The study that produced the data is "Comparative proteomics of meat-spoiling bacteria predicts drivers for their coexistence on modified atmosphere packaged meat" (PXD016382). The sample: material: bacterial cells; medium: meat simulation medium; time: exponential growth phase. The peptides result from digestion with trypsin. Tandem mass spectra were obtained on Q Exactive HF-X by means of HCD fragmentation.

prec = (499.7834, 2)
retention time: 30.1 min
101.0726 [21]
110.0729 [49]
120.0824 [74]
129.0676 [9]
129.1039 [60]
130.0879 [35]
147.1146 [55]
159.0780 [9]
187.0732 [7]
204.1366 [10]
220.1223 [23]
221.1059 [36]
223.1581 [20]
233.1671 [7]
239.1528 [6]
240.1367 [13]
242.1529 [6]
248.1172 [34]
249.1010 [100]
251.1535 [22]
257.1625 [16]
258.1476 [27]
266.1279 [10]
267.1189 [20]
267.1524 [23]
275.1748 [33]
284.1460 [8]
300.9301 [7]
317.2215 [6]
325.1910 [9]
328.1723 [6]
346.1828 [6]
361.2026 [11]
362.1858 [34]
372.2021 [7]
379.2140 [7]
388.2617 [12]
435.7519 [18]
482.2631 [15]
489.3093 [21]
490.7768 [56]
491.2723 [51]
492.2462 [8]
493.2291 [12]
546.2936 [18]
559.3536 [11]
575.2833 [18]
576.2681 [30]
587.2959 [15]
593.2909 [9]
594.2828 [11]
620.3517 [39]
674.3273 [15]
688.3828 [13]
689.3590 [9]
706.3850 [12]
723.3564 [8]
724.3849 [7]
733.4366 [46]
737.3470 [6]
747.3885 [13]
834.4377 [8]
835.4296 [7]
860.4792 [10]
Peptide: QHIMTLQK
Posterior probability: 0.99
Formula: C43H75N13O12S
Monoisotopic mass: 997.5379 Da
Mass error: +14.4 ppm
Neutral mass: 997.552 Da
Residues whose order the peaks leave open: none
Fragment assignments: 249.1010 (b2-NH3), 129.1039 (y1-H2O), 490.7768 (p-H2O^2), 147.1146 (y1), 491.2723 (p-NH3^2), 110.0729 (immonium H), 733.4366 (y6), 620.3517 (y5), 130.0879 (y1-NH3), 248.1172 (b2-H2O), 362.1858 (b3-NH3), 275.1748 (y2), 258.1476 (y2-NH3), 251.1535 (int. HI), 101.0726 (a1), 489.3093 (y4), 223.1581 (int. HI-CO), 435.7519 (y7^2), 257.1625 (y2-H2O), 706.3850 (b6-H2O), 493.2291 (b4-NH3), 388.2617 (y3), 594.2828 (b5-NH3), 361.2026 (b3-H2O), 266.1279 (b2), 593.2909 (b5-H2O), 834.4377 (b7-H2O), 492.2462 (b4-H2O), 724.3849 (b6), 379.2140 (b3), 835.4296 (b7-NH3), 328.1723 (int. IMT-H2O), 242.1529 (int. LQ), 346.1828 (int. IMT)